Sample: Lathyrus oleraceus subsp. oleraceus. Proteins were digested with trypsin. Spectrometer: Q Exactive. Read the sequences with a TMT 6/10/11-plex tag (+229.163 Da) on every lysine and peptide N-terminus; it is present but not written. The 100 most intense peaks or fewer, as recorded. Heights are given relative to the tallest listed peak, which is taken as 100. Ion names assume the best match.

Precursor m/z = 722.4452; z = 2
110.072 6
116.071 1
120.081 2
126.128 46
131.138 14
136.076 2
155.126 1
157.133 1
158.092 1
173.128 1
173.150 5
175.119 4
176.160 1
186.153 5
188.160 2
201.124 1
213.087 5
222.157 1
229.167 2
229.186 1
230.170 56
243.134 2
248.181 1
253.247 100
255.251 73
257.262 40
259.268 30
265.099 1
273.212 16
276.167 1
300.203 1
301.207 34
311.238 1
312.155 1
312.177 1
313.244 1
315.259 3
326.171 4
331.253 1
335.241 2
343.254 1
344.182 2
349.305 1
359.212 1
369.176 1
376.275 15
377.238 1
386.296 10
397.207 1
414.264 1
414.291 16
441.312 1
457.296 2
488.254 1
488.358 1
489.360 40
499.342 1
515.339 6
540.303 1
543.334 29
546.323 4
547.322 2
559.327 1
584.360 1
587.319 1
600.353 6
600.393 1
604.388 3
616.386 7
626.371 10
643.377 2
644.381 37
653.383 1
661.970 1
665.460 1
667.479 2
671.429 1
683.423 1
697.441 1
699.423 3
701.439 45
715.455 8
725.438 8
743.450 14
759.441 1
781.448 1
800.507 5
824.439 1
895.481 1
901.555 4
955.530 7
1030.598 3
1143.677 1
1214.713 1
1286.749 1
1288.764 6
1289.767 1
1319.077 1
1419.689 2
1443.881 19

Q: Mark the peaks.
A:
- 126.128: reporter
- 131.138: reporter
- 173.128: int. TV-CO
- 201.124: int. TV
- 213.087: int. PD
- 230.170: cleaved tag
- 243.134: int. IE
- 273.212: a1+
- 301.207: b1+
- 312.155: int. VPD
- 326.171: int. PDL
- 344.182: int. IET
- 376.275: y1+
- 386.296: a2+
- 414.291: b2+
- 489.360: y2+
- 515.339: a3+
- 543.334: b3+
- 604.388: y3+
- 616.386: a4+
- 626.371: b4-H2O+
- 644.381: b4+
- 683.423: y4-H2O+
- 701.439: y4+
- 715.455: a5+
- 725.438: b5-H2O+
- 743.450: b5+
- 800.507: y5+
- 901.555: y6+
- 955.530: b7+
- 1030.598: y7+
- 1143.677: y8+
- 1443.881: precursor+

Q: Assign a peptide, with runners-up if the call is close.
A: AIETVPDLK
Certainty: near certain

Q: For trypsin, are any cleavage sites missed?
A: Missed sites: 0.

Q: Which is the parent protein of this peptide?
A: 60S ribosomal protein L6 (KIW84_052090, A0A9D4WR70, Pisum sativum), residues 213 to 221.

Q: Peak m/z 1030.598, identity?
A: m/z 1030.598, ion y7+, the last 7 residues (ETVPDLK), charge 1+.